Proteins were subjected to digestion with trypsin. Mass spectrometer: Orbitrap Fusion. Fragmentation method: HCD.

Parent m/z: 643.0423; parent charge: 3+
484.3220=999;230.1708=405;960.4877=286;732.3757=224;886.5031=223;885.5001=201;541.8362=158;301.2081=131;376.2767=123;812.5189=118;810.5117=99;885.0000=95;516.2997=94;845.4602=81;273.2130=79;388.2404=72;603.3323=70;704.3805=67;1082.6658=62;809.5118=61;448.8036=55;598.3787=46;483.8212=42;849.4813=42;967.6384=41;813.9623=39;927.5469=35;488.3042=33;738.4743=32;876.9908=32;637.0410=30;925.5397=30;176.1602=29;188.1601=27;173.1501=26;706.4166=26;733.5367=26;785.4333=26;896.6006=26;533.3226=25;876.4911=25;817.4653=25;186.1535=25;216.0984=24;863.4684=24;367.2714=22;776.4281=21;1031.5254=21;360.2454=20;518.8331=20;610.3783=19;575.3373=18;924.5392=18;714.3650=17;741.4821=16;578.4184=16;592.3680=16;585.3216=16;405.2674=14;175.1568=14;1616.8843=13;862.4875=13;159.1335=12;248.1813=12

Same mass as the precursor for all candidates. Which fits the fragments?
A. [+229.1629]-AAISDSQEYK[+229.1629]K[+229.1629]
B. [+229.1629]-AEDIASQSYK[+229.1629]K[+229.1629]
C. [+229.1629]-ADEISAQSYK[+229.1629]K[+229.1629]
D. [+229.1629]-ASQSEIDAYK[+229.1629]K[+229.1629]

[+229.1629]-ASQSEIDAYK[+229.1629]K[+229.1629], listed as D.

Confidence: 0.99
Assignments: internal SQ at 216.0984, tag ion at 230.1708, a(1) at 273.2130, b(1) at 301.2081, a(2) at 360.2454, y(2)²⁺ at 367.2714, y(1) at 376.2767, b(2) at 388.2404, y(3)²⁺ at 448.8036, y(4)²⁺ at 484.3220, a(3) at 488.3042, b(3) at 516.2997, y(5)-NH3²⁺ at 533.3226, y(5)²⁺ at 541.8362, a(4) at 575.3373, b(4)-H2O at 585.3216, internal AYK[+229.1629] at 592.3680, y(6)²⁺ at 598.3787, b(4) at 603.3323, precursor-H2O³⁺ at 637.0410, a(5) at 704.3805, y(8)²⁺ at 706.4166, b(5)-H2O at 714.3650, b(5) at 732.3757, y(2) at 733.5367, b(10)²⁺ at 776.4281, y(10)²⁺ at 813.9623, a(6) at 817.4653, b(6) at 845.4602, y(3) at 896.6006, b(7) at 960.4877, y(4) at 967.6384, b(8) at 1031.5254, y(5) at 1082.6658